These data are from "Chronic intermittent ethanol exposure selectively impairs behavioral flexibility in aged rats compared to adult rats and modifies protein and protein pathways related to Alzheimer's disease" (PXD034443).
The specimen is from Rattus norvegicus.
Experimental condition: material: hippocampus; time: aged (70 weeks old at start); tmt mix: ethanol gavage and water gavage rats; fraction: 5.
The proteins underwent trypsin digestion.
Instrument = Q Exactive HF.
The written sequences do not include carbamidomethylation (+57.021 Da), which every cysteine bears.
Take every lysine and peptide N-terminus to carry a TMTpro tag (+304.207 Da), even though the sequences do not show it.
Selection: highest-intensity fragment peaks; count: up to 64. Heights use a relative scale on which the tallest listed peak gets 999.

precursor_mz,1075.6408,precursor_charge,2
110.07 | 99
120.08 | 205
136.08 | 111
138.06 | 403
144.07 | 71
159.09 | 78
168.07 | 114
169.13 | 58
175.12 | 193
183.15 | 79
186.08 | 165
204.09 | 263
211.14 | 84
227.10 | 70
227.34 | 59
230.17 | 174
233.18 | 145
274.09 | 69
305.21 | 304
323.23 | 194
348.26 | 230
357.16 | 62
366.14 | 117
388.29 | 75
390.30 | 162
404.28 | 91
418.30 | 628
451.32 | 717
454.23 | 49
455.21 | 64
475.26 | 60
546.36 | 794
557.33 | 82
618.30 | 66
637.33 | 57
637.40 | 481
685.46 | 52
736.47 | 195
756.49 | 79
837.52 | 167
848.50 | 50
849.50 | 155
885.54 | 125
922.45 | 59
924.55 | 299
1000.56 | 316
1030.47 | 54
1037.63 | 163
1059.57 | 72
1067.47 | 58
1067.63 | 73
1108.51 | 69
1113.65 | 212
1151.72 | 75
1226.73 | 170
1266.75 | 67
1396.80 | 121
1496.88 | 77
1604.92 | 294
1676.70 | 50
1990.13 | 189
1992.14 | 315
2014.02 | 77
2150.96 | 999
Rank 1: IQPLEDIISTVWK - confident, 99%
Modified residues: only the fixed ones
Chemical formula: C88[13C]14H166N18[15N]4O27
Calculated mass: 2149.2644 Da
Intensity explained: 49%
Backbone bonds with an ion: 11 of 12
Source protein: Transcriptional regulator ATRX (Atrx, A0A8I6GFB1)
Location: 2326-2338
Organism: Rattus norvegicus
Order taken from the database: P3-L4
Peak annotations: 159.09 -> imm(W), 183.15 -> int. PL-CO, 211.14 -> int. PL, 305.21 -> tag ion, 390.30 -> a1, 418.30 -> b1, 451.32 -> y1, 455.21 -> int. PLED, 546.36 -> b2, 637.40 -> y2, 736.47 -> y3, 756.49 -> b4, 837.52 -> y4, 885.54 -> b5, 924.55 -> y5, 1000.56 -> b6, 1037.63 -> y6, 1113.65 -> b7, 1226.73 -> b8, 1396.80 -> b10-H2O, 1604.92 -> y11